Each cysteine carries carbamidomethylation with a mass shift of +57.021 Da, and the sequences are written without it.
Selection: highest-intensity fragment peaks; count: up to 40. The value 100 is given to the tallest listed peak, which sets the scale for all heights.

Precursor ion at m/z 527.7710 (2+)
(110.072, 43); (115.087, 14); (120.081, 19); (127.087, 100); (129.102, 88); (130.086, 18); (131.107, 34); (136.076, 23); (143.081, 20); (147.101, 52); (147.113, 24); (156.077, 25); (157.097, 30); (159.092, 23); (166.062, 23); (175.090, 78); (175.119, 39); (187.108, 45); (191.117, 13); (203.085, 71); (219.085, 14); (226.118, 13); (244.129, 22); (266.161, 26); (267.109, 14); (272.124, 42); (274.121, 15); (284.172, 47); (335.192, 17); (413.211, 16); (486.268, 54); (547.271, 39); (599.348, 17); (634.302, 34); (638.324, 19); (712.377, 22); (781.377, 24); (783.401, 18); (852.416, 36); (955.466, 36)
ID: VGDAWLEHK
Certainty: very high, 99%
Mods: none
Molecular formula: C48H71N13O14
Precursor error: +2.9 ppm
Backbone bonds with an ion: 7 of 8
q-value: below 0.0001
Organism: Chlamydomonas reinhardtii
Measured neutral mass: 1053.527 Da
Order not fixed by the main ion series: W5-L6
Fragment ions:
mz,ion
110.072,imm. H
129.102,a2
130.086,y1-NH3
147.113,y1
157.097,b2
159.092,imm. W
244.129,a3
266.161,y2-H2O
272.124,b3
284.172,y2
413.211,y3
712.377,y5
955.466,y8
Probable co-eluting peptide: AMAFSPDSTK (2+), giving b2 203.085, b3 274.121, y3 335.192, y5 547.271, y6 634.302, y7 781.377

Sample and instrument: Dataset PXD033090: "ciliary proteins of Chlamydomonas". Species of origin: Chlamydomonas reinhardtii. The sample: strain: 21gr (CC-1690, mt+); genotype: wild type; material: cilia. Protease for the digest: trypsin. Mass spectrometer Q Exactive HF, fragmentation HCD.